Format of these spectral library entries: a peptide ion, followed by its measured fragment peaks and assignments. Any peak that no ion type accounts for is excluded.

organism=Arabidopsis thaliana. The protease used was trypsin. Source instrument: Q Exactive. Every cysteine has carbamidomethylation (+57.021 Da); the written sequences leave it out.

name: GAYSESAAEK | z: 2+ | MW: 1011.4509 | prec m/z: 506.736
m/e | norm. int. | assignment
---: | ---: | ---:
129.067 | 6 | b_2
129.103 | 7 | y_1-H2O
130.087 | 5 | y_1-NH3
136.077 | 100 | Y immonium
147.114 | 9 | y_1
159.078 | 2 | SA internal
189.089 | 1 | SE-CO internal
199.073 | 2 | SE-H2O internal
201.088 | 1 | AE internal
217.084 | 2 | SE internal
223.109 | 8 | YS-CO internal
230.115 | 2 | SAA internal
233.094 | 2 | YS-H2O internal
251.104 | 4 | YS internal
258.146 | 6 | y_2-H2O
276.158 | 5 | y_2
292.131 | 3 | b_3
347.194 | 9 | y_3
418.235 | 5 | y_4
433.703 | 2 | y_8-H2O++
497.733 | 2 | parent-H2O++
616.301 | 4 | y_6-H2O
634.308 | 18 | y_6
703.330 | 4 | y_7-H2O
721.341 | 53 | y_7
866.401 | 2 | y_8-H2O
884.406 | 13 | y_8
Conf.: 99%

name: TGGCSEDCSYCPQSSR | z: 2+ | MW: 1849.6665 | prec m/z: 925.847
m/e | norm. int. | assignment
---: | ---: | ---:
133.044 | 11 | C(cam) immonium
159.077 | 7 | b_2
175.120 | 11 | y_1
216.099 | 8 | b_3
218.060 | 3 | GC internal
262.153 | 11 | y_2
275.082 | 3 | GGC internal
348.135 | 8 | a_4
349.184 | 20 | y_3
376.130 | 9 | b_4
477.245 | 3 | y_4
492.142 | 3 | CSED internal
556.290 | 2 | y_5-H2O
557.277 | 3 | y_5-NH3
574.199 | 6 | b_6-H2O
574.297 | 100 | y_5
592.201 | 2 | b_6
689.223 | 5 | b_7-H2O
734.332 | 46 | y_6
897.395 | 27 | y_7
984.429 | 32 | y_8
1144.459 | 28 | y_9
1259.488 | 33 | y_10
1388.531 | 16 | y_11
1458.541 | 2 | y_12-NH3
1475.564 | 26 | y_12
Conf.: 99%

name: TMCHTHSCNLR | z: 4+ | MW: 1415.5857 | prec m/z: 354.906
m/e | norm. int. | assignment
---: | ---: | ---:
133.044 | 36 | C(cam) immonium
175.120 | 80 | y_1
205.102 | 15 | a_2
239.115 | 42 | HT internal
288.205 | 40 | y_2
298.097 | 67 | CH internal
385.220 | 27 | y_3-NH3
402.248 | 46 | y_3
503.739 | 13 | y_8-H2O++
504.238 | 16 | y_8-H2O++ isotope
545.250 | 13 | y_4-NH3
562.279 | 35 | y_4
583.756 | 9 | y_9-H2O++
584.252 | 27 | y_9-NH3++
592.761 | 29 | y_9++
632.284 | 14 | y_5-NH3
649.313 | 100 | y_5
786.375 | 54 | y_6
887.418 | 41 | y_7
Conf.: 99%

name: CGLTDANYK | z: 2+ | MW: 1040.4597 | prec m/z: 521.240
m/e | norm. int. | assignment
---: | ---: | ---:
129.103 | 100 | y_1-H2O
130.088 | 20 | y_1-NH3
133.044 | 31 | a_1
136.077 | 16 | Y immonium
147.114 | 30 | y_1
190.066 | 22 | a_2
218.061 | 73 | b_2
301.117 | 5 | DAN internal
303.149 | 5 | a_3
310.178 | 24 | y_2
331.144 | 31 | b_3
402.164 | 5 | TDAN internal
424.219 | 14 | y_3
478.232 | 4 | y_4-NH3
495.260 | 25 | y_4
529.211 | 3 | b_5-H2O
610.288 | 29 | y_5
711.334 | 57 | y_6
824.419 | 22 | y_7
881.445 | 23 | y_8
Conf.: 99%

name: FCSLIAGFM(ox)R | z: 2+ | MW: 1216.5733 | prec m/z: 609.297
m/e | norm. int. | assignment
---: | ---: | ---:
120.082 | 100 | F immonium
133.044 | 3 | C(cam) immonium
175.120 | 19 | y_1
308.109 | 9 | b_2
377.131 | 8 | b_3-H2O
395.140 | 6 | b_3
462.251 | 9 | y_4-CH4SO
526.248 | 9 | y_4
533.288 | 15 | y_5-CH4SO
597.286 | 18 | y_5
646.375 | 21 | y_6-CH4SO
710.375 | 13 | y_6
759.452 | 8 | y_7-CH4SO
846.491 | 37 | y_8-CH4SO
910.486 | 16 | y_8
Conf.: 99%

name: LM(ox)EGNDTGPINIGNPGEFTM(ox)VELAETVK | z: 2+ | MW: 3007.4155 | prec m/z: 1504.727
m/e | norm. int. | assignment
---: | ---: | ---:
147.114 | 8 | y_1
261.128 | 14 | b_2
325.188 | 8 | PIN internal
347.231 | 20 | y_3
458.260 | 7 | y_4-H2O
476.273 | 22 | y_4
495.294 | 8 | PINIG internal
547.311 | 35 | y_5
612.262 | 7 | b_6-CH4SO
660.396 | 24 | y_6
676.259 | 16 | b_6
713.315 | 7 | b_7-CH4SO
760.288 | 9 | b_7-NH3
770.337 | 9 | b_8-CH4SO
777.304 | 10 | b_7
789.443 | 32 | y_7
817.307 | 8 | b_8-NH3
834.333 | 12 | b_8
888.509 | 19 | y_8
980.468 | 9 | b_10-CH4SO
1026.465 | 11 | b_10-H2O
1027.458 | 12 | b_10-NH3
1035.553 | 8 | y_9
1044.474 | 16 | b_10
1094.513 | 9 | b_11-CH4SO
1136.595 | 15 | y_10
1141.503 | 11 | b_11-NH3
1158.525 | 13 | b_11
1207.595 | 11 | b_12-CH4SO
1219.668 | 11 | y_11-CH4SO
1254.573 | 13 | b_12-NH3
1271.604 | 24 | b_12
1283.659 | 17 | y_11
1425.638 | 8 | b_14-NH3
1442.664 | 14 | b_14
1469.721 | 10 | y_13
1502.785 | 64 | y_14-CH4SO
1566.784 | 100 | y_14
1673.847 | 34 | y_16-CH4SO
1680.818 | 13 | y_15
1737.850 | 54 | y_16
1850.933 | 13 | y_17
1964.988 | 20 | y_18
Conf.: 99%